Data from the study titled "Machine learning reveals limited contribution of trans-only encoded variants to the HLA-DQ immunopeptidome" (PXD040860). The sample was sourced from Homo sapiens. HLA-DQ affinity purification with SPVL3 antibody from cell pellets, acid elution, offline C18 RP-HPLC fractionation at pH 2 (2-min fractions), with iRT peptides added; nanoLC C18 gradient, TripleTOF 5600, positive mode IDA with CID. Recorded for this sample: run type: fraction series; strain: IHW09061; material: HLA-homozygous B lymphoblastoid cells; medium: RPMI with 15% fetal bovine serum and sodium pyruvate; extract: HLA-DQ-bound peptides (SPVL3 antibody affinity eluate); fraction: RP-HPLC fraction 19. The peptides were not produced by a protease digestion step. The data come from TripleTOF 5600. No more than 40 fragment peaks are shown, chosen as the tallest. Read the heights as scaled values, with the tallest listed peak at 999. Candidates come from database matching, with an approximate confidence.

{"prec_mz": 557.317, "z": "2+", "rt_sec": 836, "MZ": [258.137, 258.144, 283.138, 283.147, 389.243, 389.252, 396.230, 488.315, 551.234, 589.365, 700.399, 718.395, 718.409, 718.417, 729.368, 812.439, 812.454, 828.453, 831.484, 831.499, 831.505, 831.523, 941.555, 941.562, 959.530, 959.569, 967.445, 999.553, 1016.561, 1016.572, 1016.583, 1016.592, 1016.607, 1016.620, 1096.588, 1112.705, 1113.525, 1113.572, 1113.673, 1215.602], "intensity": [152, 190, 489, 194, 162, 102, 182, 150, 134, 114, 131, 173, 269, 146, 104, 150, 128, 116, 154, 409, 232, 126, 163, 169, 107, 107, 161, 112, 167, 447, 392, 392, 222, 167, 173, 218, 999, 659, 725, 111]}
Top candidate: PGQLETVLEK, probability 99%
Modifications: none; Chemical formula: C49H84N12O17; Calculated mass: 1112.6077 Da; Explained intensity: 24%; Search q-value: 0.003; Protein: Sorting nexin-11 (SNX11, Q9Y5W9)
Ion assignments: y(3) = 389.243 | y(4) = 488.315 | y(5) = 589.365 | y(6) = 718.395 | y(7) = 831.484 | y(8) = 959.530 | y(9) = 1016.561 | b(3) = 283.138 | b(4) = 396.230 | y(2)-H2O = 258.144 | y(6)-H2O = 700.399 | y(8)-H2O = 941.555 | y(9)-NH3 = 999.553